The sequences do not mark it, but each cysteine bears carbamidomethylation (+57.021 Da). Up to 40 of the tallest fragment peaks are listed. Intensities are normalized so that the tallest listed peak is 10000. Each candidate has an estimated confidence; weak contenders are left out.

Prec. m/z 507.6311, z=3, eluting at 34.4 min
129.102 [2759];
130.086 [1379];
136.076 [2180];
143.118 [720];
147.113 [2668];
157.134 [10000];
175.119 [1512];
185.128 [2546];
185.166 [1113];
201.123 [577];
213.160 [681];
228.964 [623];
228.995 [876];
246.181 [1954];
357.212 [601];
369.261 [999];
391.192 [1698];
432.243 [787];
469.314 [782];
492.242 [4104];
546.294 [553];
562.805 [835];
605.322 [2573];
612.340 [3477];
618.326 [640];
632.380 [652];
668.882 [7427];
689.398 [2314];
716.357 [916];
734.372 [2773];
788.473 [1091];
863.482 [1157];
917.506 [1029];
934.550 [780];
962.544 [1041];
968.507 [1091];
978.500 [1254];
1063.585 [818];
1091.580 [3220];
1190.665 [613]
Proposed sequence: AIIVRPPNEGVEVK
Assignment confidence: 90%
Precursor error: -0.5 ppm; Intensity explained: 52%; Bond coverage: 6 of 13; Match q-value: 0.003; Observed mass: 1519.871 Da; Residues whose order the peaks leave open: A1-I2, P6-E12
Fragment matches: 129.102 (y1-H2O), 130.086 (y1-NH3), 147.113 (y1), 157.134 (a2), 185.128 (b2), 185.166 (internal IV-CO), 213.160 (internal IV), 246.181 (y2), 357.212 (y3-H2O), 369.261 (internal IVR), 562.805 (y10(2+)), 612.340 (y11(2+)), 668.882 (y12(2+)), 968.507 (y9)

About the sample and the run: Experimental condition: organism: Metallosphaera javensis and Candidatus Micrarchaeota ARM-1; material: whole cells; treatment: co-culture with symbiont ARM-1. Protease used: trypsin. Setup: Orbitrap Exploris 480, HCD.